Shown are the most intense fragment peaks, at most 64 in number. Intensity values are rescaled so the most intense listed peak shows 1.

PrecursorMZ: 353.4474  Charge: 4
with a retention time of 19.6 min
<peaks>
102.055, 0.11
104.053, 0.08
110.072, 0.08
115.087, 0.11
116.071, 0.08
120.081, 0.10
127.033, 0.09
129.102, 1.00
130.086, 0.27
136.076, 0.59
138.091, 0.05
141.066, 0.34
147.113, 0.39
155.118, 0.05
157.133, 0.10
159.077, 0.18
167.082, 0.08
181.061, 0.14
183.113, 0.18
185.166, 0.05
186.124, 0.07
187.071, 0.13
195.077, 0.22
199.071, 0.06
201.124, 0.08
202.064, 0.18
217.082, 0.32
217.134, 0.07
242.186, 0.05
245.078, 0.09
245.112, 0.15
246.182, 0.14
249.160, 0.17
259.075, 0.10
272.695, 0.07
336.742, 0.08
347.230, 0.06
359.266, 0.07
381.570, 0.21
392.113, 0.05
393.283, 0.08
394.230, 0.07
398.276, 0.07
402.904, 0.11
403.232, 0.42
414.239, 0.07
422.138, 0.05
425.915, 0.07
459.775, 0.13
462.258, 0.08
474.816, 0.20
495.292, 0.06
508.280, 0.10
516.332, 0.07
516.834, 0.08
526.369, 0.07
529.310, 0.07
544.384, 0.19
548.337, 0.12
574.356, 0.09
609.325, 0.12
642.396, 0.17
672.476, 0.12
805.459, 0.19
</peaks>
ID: ADEM[Oxidation]YLKGKLVK (0.99)
Modifications: oxidation on M4 | Elemental formula: C63H107N15O19S | Precursor error: +1.2 ppm | Explained intensity: 44% | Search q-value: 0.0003 | Precursor neutral mass: 1409.760 Da | Order not fixed by the main ion series: A1-D2, G8-K9
Peak labels: 147.113 = y1 | 246.182 = y2 | 359.266 = y3 | 544.384 = y5 | 272.695 = y5²⁺ | 672.476 = y6 | 336.742 = y6²⁺ | 393.283 = y7²⁺ | 474.816 = y8²⁺ | 548.337 = y9²⁺ | 187.071 = b2 | 129.102 = y1-H2O | 130.086 = y1-NH3 | 516.332 = y9-CH4SO²⁺ | 159.077 = a2 | 392.113 = internal DEM[Oxidation] | 398.276 = internal GKLV | 102.055 = immonium E | 104.053 = immonium M | 136.076 = immonium Y | 516.834 = y9-CH4SO²⁺ isotope

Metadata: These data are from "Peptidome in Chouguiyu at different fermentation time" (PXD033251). Taxon: Siniperca chuatsi. The study profiles the peptidome of Chouguiyu, a traditional fermented mandarin fish, after 0, 4 and 8 days of fermentation, with three samples per time point. It aims to identify ACE inhibitory peptides, their precursor proteins, and the microbes whose proteases may form them. Fish homogenised in 0.01 M HCl, ethanol precipitation of protein, desalting, lyophilisation, Oasis HLB and MCX cleanup; Easy-nLC 1200 C18 90 min gradient, Q Exactive HF-X positive mode, m/z 350-1500, data-dependent top-20 MS/MS. Recorded for this sample: material: fermented fish (Chouguiyu); treatment: spontaneous fermentation; time: 8 days fermentation; extract: peptide extract (0.01 M HCl, ethanol deproteinised). Keep in mind that nobody digested this sample with a protease before measuring it. The experiment used HCD for fragmentation.